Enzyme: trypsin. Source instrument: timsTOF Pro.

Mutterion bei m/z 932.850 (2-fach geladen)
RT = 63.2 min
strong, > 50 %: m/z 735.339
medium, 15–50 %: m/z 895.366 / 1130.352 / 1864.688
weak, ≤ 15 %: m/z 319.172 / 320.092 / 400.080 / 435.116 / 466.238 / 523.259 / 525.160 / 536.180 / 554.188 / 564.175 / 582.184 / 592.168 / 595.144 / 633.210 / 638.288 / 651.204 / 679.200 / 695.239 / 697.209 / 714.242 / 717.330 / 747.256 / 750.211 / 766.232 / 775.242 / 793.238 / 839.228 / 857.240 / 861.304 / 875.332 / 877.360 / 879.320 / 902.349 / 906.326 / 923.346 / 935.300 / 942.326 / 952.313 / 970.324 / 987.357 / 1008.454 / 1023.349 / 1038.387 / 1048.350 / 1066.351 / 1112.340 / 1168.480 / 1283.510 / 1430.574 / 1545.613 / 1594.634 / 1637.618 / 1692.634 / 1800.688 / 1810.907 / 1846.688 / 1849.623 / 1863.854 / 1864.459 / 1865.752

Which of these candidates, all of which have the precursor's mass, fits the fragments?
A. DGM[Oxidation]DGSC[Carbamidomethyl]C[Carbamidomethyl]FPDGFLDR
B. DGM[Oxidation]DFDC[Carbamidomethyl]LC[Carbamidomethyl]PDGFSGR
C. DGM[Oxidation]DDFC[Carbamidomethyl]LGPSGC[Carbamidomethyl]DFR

Answer: B (DGM[Oxidation]DFDC[Carbamidomethyl]LC[Carbamidomethyl]PDGFSGR).

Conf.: almost certain
Marked peaks:
ion	m/z
y7	735.339
y8	895.366
p	1864.688
b9	1130.352
y9	1008.454
y10	1168.480
b8	970.324
y11	1283.510
y5	523.259
b4	435.116
y3	319.172
b6	697.209
b7	857.240
b5	582.184
y6	638.288
b8-H2O	952.313
y14	1692.634
b9-H2O	1112.340
b7-H2O	839.228
y4	466.238
b6-CH4SO	633.210
a5	554.188
y8-H2O	877.360
y13	1545.613
y12	1430.574
y15²⁺	875.332
b6-H2O	679.200
a8	942.326
y7-H2O	717.330
b3	320.092
b5-H2O	564.175
b7-CH4SO	793.238
b9-CH4SO	1066.351
M[Oxidation]DFD internal	525.160
b8-CH4SO	906.326